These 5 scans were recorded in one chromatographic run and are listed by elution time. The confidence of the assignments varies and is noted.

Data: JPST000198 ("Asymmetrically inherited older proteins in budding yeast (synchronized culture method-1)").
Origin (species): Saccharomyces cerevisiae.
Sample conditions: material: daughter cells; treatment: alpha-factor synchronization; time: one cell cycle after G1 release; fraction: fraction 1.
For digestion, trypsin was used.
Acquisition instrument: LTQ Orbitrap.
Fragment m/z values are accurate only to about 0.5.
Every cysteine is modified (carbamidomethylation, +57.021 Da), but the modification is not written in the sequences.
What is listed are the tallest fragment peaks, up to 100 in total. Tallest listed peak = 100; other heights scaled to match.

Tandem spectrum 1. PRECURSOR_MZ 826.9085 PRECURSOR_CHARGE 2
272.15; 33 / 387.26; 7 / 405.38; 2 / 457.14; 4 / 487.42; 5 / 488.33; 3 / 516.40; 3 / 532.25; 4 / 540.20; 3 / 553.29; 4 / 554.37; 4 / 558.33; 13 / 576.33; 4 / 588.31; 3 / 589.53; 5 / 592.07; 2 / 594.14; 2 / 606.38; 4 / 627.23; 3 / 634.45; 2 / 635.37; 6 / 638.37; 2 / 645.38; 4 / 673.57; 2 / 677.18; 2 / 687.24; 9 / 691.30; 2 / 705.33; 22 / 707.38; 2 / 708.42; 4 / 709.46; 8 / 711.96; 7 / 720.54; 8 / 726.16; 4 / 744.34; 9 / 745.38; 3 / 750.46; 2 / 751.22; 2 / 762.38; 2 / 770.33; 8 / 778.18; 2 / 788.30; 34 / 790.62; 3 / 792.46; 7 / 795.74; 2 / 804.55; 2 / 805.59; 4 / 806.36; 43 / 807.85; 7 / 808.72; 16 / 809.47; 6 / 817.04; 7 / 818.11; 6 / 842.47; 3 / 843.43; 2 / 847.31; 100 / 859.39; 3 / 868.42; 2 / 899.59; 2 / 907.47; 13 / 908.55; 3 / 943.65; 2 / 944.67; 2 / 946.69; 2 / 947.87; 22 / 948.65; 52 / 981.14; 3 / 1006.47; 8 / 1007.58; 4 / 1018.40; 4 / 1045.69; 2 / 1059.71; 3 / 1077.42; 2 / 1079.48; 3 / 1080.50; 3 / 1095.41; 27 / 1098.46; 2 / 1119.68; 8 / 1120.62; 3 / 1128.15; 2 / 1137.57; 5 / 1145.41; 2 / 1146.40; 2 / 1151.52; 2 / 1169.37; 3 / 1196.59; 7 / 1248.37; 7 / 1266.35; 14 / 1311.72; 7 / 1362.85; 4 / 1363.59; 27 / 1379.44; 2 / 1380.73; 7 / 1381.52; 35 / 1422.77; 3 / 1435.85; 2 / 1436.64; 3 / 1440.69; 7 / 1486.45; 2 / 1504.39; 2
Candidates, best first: {"IVEDTFTPDLEDPR(+6.02)": "99%"}
Monoisotopic mass: 1651.8037 Da | Bond coverage: 8 of 13 | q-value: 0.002 | Protein match: Pre-rRNA-processing protein ESF1 (ESF1, Q06344) | Residues: 536-549 | Residues the ladder does not order: I1-V2, L10-R14
Annotation:
  635.37 y5
  750.46 y6 +D
  847.31 y7 +P
  948.65 y8 +T
  1095.41 y9 +F
  1196.59 y10 +T
  1311.72 y11 +D
  1440.69 y12 +E
  457.14 b4
  558.33 b5 +T
  705.33 b6 +F
  806.36 b7 +T
  1018.40 b9 +PD
  1422.77 y12-H2O
  540.20 b5-H2O
  687.24 b6-H2O
  788.30 b7-H2O

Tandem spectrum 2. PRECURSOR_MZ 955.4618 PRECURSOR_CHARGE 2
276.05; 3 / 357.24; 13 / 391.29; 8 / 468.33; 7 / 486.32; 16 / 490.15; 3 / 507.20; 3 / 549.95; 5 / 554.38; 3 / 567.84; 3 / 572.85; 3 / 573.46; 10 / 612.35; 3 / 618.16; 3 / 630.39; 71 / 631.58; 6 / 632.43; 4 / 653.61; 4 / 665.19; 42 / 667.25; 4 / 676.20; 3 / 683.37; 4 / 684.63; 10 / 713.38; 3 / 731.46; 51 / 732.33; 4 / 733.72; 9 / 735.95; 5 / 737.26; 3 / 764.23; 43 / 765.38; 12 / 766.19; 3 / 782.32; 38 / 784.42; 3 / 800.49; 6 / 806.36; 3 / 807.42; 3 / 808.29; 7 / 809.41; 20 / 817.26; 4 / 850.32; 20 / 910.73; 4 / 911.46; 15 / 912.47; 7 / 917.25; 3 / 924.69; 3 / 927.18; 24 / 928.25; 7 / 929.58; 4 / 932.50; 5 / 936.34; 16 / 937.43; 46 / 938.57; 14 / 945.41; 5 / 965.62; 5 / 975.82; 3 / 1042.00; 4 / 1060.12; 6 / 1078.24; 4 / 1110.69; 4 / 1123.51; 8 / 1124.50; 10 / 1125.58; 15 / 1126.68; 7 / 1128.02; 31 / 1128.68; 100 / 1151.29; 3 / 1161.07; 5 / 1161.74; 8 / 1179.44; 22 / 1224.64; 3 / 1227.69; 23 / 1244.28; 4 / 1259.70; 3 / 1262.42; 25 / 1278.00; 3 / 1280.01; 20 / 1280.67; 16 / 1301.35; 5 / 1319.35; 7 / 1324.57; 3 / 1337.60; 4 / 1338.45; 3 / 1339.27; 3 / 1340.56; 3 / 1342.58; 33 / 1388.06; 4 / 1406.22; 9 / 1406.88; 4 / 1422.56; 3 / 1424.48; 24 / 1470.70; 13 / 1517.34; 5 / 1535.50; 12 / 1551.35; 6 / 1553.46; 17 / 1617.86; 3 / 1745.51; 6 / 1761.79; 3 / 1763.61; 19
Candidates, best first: {"EYFQDVYDLTGSEPIK(+6.02)": "99%"}
Monoisotopic mass: 1908.9089 Da | Bond coverage: 8 of 15 | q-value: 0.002 | Protein match: Fatty acid synthase subunit beta (FAS1, P07149) | Residues: 2024-2039 | Residues the ladder does not order: E1-Y2, T10-K16
Annotation:
  737.26 y7
  850.32 y8 +L
  965.62 y9 +D
  1128.68 y10 +Y
  1227.69 y11 +V
  1342.58 y12 +D
  1470.70 y13 +Q
  735.95 y13++
  1617.86 y14 +F
  809.41 y14++
  683.37 b5
  782.32 b6 +V
  945.41 b7 +Y
  1110.69 y10-H2O
  1324.57 y12-H2O
  665.19 b5-H2O
  764.23 b6-H2O
  927.18 b7-H2O
  917.25 a7

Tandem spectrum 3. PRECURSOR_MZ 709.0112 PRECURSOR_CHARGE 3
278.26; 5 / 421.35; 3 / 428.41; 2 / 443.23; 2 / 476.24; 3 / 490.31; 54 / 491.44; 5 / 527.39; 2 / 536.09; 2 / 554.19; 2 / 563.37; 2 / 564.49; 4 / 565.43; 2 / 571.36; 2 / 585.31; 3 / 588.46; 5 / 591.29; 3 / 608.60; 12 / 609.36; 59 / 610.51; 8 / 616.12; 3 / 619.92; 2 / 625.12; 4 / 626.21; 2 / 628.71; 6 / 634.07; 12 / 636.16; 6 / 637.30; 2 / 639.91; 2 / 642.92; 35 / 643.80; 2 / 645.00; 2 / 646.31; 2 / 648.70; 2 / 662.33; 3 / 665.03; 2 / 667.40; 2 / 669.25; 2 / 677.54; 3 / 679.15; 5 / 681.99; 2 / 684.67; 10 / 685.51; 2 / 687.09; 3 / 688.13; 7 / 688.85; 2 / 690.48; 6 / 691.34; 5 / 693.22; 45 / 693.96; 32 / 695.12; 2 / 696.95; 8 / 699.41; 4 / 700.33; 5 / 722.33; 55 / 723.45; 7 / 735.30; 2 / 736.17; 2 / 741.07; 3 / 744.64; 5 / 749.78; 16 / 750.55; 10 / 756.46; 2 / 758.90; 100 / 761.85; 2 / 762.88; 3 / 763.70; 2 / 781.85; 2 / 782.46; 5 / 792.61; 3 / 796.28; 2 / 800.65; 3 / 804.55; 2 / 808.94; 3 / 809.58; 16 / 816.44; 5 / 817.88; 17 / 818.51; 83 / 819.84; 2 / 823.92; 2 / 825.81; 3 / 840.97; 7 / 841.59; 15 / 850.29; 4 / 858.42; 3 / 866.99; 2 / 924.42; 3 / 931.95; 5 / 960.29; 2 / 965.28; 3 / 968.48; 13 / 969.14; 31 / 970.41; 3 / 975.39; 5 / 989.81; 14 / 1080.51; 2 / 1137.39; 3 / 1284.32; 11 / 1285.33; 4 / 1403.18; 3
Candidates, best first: unidentified

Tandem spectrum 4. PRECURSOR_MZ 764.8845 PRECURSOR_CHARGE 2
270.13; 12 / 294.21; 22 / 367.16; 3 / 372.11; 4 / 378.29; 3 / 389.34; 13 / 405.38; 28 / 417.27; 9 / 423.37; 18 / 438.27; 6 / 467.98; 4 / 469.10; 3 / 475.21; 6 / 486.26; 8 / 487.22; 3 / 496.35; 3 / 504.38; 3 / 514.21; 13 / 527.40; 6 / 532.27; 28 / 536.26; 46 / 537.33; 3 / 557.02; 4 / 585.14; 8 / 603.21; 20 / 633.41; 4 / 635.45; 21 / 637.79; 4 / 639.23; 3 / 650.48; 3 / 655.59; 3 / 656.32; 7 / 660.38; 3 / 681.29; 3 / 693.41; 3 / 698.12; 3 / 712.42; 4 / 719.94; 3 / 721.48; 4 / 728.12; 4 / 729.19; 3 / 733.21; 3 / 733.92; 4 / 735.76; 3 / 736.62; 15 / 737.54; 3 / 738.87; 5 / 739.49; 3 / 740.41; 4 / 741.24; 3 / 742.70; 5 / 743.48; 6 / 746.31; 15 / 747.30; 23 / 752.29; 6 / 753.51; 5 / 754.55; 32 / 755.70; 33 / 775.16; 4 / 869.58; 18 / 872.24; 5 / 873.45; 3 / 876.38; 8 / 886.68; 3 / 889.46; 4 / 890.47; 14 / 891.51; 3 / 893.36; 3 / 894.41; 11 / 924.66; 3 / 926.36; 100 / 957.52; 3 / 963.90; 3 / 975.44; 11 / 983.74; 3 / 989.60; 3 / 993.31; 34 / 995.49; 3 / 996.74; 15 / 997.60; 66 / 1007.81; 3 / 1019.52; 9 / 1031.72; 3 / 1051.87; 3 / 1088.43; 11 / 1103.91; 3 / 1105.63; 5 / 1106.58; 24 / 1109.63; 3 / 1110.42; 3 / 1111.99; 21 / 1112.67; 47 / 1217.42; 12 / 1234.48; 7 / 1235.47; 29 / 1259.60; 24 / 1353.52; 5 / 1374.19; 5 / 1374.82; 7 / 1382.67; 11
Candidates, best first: {"GPDFDAGDLVIEFK(+6.02)": "99%"}
Monoisotopic mass: 1527.7553 Da | Bond coverage: 8 of 13 | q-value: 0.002 | Protein match: DnaJ-related protein SCJ1 (SCJ1, P25303) | Residues: 263-276 | Residues the ladder does not order: L9-K14
Annotation:
  754.55 y6
  869.58 y7 +D
  997.60 y9 +AG
  1112.67 y10 +D
  1259.60 y11 +F
  1374.82 y12 +D
  736.62 y13++ +P
  270.13 b3 +GPD
  417.27 b4 +F
  532.27 b5 +D
  603.21 b6 +A
  660.38 b7 +G
  514.21 b5-H2O
  389.34 a4
  747.30 a8
  755.70 parent-H2O++

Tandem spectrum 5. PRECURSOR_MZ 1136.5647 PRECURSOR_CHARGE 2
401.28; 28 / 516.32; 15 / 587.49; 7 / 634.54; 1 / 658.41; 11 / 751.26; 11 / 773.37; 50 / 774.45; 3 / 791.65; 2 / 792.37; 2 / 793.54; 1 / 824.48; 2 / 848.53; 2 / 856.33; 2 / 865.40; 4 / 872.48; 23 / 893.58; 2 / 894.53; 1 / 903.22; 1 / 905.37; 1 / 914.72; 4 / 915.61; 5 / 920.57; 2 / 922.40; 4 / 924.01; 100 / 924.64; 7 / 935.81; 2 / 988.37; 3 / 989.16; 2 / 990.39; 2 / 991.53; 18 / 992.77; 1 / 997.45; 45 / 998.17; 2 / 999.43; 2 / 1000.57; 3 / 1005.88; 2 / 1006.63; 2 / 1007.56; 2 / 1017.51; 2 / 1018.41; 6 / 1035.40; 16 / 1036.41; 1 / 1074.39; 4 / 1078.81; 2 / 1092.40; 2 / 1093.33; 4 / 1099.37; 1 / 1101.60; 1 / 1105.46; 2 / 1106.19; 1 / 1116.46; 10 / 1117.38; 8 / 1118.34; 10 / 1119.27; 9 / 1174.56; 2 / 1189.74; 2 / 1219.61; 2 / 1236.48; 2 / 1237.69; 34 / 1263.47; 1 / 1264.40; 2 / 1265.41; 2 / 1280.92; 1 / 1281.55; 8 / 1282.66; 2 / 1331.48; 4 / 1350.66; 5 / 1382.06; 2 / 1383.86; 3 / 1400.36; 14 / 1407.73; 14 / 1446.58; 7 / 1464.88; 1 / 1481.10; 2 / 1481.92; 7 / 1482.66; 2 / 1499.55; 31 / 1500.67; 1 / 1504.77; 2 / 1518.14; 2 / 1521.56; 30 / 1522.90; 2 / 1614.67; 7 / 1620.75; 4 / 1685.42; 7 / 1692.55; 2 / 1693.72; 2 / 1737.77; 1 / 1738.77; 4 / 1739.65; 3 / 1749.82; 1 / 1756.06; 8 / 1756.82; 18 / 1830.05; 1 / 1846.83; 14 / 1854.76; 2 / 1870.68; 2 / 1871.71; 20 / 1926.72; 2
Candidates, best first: {"DYFPEVNGIVFLVDAADPER(+6.02)": "99%"}
Monoisotopic mass: 2271.1155 Da | Bond coverage: 8 of 19 | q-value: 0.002 | Protein match: Small COPII coat GTPase SAR1 (SAR1, P20606) | Residues: 86-105 | Residues the ladder does not order: D1-Y2, P4-E5, V10-F11, L12-R20
Annotation:
  991.53 y9
  1237.69 y11 +VF
  1350.66 y12 +I
  1407.73 y13 +G
  1521.56 y14 +N
  1620.75 y15 +V
  1846.83 y17 +PE
  924.01 y17++
  997.45 y18++ +F
  751.26 b6
  865.40 b7 +N
  922.40 b8 +G
  1035.40 b9 +I
  1281.55 b11 +VF
  1017.51 b9-H2O
  1018.41 b9-NH3
  1116.46 b10-H2O
  1007.56 a9
  1036.41 b9 isotope
  1282.66 b11 isotope